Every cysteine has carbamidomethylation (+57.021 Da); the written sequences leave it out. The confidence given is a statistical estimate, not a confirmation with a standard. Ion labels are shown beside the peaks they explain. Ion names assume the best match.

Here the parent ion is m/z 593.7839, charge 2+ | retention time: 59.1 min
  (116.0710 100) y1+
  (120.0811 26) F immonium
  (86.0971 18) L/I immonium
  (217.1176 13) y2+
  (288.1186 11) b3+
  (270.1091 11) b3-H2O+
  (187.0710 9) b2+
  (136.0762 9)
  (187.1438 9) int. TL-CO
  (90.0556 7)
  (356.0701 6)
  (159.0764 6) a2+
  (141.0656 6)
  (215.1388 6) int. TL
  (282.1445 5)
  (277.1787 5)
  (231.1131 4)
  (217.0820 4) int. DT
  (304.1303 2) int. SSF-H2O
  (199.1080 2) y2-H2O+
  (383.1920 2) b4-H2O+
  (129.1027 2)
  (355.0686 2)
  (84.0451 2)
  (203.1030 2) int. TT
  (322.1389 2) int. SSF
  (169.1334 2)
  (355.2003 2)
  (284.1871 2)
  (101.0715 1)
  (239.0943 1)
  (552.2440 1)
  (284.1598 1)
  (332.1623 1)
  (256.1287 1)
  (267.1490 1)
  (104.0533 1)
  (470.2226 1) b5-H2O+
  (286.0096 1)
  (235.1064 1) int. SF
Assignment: ADTLSSFFTTP
Certainty: 0.85
Modified residues: none | Monoisotopic mass: 1185.5554 Da | Mass error: -1.8 ppm | Bond coverage: 4 of 10 | Protein match: Lipoprotein (MXAN_0793, Q1DE67) | Location: 528-538 | Taxon: Myxococcus xanthus | Measured neutral mass: 1185.553 Da | Residues whose order the peaks leave open: A1-D2, L4-T9

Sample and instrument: The analysed material came from Myxococcus xanthus DK 1622. The study asks how PilY1 and four minor pilins contribute to type IVa pilus extension in Myxococcus xanthus. Label-free proteomics was used on whole-cell extracts of cells grown on CTT agar and on pull-downs of tagged PilY1.3 or PilW3 against tagged GFP controls, to find interaction partners within the pilus machine. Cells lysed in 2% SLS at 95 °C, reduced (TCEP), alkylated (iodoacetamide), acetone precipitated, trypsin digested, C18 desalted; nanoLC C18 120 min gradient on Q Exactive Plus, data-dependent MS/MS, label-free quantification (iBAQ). Sample conditions: strain: DK1622 derivative. Digested with trypsin.